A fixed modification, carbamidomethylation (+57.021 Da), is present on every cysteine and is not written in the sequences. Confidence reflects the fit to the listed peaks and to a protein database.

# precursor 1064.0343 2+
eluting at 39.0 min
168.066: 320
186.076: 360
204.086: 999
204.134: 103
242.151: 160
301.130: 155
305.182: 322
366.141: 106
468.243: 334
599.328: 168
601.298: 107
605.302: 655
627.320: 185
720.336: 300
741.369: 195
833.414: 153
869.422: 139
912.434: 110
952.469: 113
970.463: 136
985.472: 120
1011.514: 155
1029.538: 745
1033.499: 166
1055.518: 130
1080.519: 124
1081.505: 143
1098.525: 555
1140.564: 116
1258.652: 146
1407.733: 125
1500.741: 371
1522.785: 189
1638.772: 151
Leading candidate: LQTFHNQTQPVIDHYTGK [0.99]
PTMs: none | Intensity explained: 71% | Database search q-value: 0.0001 | Protein's organism: Dreissena polymorpha | Observed mass: 2126.054 Da
Fragment matches: 204.134 = y2 | 242.151 = b2 | 301.130 = internal HY | 305.182 = y3 | 468.243 = y4 | 599.328 = a5 | 605.302 = y5 | 627.320 = b5 | 720.336 = y6 | 741.369 = b6 | 833.414 = y7 | 869.422 = b7 | 952.469 = b8-H2O | 970.463 = b8 | 1011.514 = y9-H2O | 1029.538 = y9 | 1055.518 = precursor-NH3++ | 1080.519 = b9-H2O | 1081.505 = b9-NH3 | 1098.525 = b9 | 1140.564 = y10-NH3 | 1258.652 = y11 | 1407.733 = b12 | 1500.741 = y13 | 1522.785 = b13

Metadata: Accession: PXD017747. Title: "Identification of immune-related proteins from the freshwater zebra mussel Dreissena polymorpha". Organism(s): Dreissena polymorpha. Proteins were cut into peptides with trypsin. The peptides were measured on Q Exactive HF.